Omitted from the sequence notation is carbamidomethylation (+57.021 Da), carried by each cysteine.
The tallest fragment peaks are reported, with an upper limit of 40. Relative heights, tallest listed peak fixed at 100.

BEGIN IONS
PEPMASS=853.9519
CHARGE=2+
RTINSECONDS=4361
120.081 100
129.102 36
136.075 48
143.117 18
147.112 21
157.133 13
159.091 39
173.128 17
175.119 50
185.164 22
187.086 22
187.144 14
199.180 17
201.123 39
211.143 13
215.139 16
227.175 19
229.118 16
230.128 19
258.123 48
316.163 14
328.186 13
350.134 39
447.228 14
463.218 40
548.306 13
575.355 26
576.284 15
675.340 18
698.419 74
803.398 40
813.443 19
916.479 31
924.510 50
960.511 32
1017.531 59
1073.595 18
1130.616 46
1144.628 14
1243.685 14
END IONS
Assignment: AWFGTALFDPQGAVVK
Probability: 90%
Modifications: none
Chemical formula: C82H119N19O21
Monoisotopic mass: 1705.8828 Da
Mass error: +3.8 ppm
Intensity explained: 36%
Cleavages seen: 7 of 15
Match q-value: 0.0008
From protein: Uncharacterized protein (PHATRDRAFT_33675, B7FTJ5)
Location: 233-248
Organism: Phaeodactylum tricornutum
Neutral mass: 1705.889 Da
Fragment assignments:
y1 147.112
y7 698.419
y8 813.443
y9 960.511
y10 1073.595
y11 1144.628
b2 258.123
y1-H2O 129.102
a2 230.128
imm F 120.081
imm W 159.091

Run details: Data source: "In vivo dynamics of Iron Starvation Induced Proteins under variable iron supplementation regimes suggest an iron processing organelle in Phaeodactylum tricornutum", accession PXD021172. The sample was prepared from Phaeodactylum tricornutum. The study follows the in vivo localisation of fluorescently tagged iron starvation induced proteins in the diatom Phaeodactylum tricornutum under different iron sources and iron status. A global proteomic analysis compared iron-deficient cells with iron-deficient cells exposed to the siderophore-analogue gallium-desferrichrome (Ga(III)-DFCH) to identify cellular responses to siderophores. The sample: material: cells. Protease used: trypsin. Measurements were performed with Q Exactive Plus as the instrument.